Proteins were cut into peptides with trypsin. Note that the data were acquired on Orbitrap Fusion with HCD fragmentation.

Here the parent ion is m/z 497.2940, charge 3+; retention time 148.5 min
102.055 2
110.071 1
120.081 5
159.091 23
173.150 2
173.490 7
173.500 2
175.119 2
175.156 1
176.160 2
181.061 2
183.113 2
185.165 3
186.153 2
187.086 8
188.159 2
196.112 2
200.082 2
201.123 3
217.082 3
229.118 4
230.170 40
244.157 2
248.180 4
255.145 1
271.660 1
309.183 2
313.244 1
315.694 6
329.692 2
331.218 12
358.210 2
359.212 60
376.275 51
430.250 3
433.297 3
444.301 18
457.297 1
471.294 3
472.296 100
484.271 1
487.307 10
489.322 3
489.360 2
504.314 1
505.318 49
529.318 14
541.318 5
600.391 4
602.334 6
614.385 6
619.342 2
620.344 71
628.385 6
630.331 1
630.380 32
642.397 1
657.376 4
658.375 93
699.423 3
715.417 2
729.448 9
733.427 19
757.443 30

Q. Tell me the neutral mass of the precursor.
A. Mass (neutral) 1488.860 Da, computed as (m/z − 1.00728) × 3.

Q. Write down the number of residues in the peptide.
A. A total of 8 residues.

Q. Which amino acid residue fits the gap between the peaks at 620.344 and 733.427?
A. The match is leucine or isoleucine (L/I): gap 113.083, residue mass 113.084.

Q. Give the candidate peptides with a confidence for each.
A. (tmt)-ELWVIDEK(tmt) - 99%

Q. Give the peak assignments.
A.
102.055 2 immonium E
110.071 1 unassigned
120.081 5 unassigned
159.091 23 immonium W
173.150 2 unassigned
173.490 7 unassigned
173.500 2 unassigned
175.119 2 unassigned
175.156 1 unassigned
176.160 2 unassigned
181.061 2 unassigned
183.113 2 unassigned
185.165 3 unassigned
186.153 2 unassigned
187.086 8 unassigned
188.159 2 unassigned
196.112 2 unassigned
200.082 2 unassigned
201.123 3 int(ID-CO)
217.082 3 unassigned
229.118 4 int(ID)
230.170 40 whole tag
244.157 2 y2-H2O(2+)
248.180 4 unassigned
255.145 1 unassigned
271.660 1 unassigned
309.183 2 unassigned
313.244 1 unassigned
315.694 6 unassigned
329.692 2 unassigned
331.218 12 a1
358.210 2 y4-H2O(2+)
359.212 60 b1
376.275 51 y1
430.250 3 unassigned
433.297 3 unassigned
444.301 18 a2
457.297 1 unassigned
471.294 3 unassigned
472.296 100 b2
484.271 1 unassigned
487.307 10 y2-H2O
489.322 3 unassigned
489.360 2 unassigned
504.314 1 unassigned
505.318 49 y2
529.318 14 unassigned
541.318 5 unassigned
600.391 4 unassigned
602.334 6 y3-H2O
614.385 6 unassigned
619.342 2 unassigned
620.344 71 y3
628.385 6 unassigned
630.331 1 unassigned
630.380 32 a3
642.397 1 unassigned
657.376 4 unassigned
658.375 93 b3
699.423 3 unassigned
715.417 2 y4-H2O
729.448 9 a4
733.427 19 y4
757.443 30 b4